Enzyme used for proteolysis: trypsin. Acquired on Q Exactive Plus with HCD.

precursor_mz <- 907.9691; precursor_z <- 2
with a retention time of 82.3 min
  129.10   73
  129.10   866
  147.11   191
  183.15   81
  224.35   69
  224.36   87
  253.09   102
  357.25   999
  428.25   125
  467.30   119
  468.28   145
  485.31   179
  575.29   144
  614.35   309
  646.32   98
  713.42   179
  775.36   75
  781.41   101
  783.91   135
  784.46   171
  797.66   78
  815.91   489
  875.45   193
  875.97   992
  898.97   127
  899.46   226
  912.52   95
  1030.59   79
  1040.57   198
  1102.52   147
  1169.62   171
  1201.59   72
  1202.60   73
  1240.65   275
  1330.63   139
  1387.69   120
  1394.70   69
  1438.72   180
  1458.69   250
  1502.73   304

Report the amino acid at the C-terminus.
Lysine, written K.

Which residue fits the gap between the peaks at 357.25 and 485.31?
Spacing 128.06 -> glutamine (Q), residue mass 128.06.

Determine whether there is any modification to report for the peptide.
Yes, namely oxidation on M5.

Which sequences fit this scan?
ALKDM(+15.99)AEQQAVEQPLK
Posterior probability: 99%

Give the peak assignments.
147.11 [y1+] | 357.25 [y3+] | 485.31 [y4+] | 614.35 [y5+] | 713.42 [y6+] | 784.46 [y7+] | 912.52 [y8+] | 1040.57 [y9+] | 1169.62 [y10+] | 1240.65 [y11+] | 1387.69 [y12+] | 1502.73 [y13+] | 815.91 [y14++] | 428.25 [b4+] | 575.29 [b5+] | 646.32 [b6+] | 775.36 [b7+] | 1102.52 [b10+] | 1201.59 [b11+] | 1330.63 [b12+] | 1458.69 [b13+] | 129.10 [y1-H2O+] | 467.30 [y4-H2O+] | 468.28 [y4-NH3+] | 1438.72 [y13-CH4SO+] | 783.91 [y14-CH4SO++] | 1394.70 [b13-CH4SO+] | 875.97 [precursor-CH4SO++] | 898.97 [precursor-H2O++] | 899.46 [precursor-NH3++] | 1202.60 [b11+ M+1]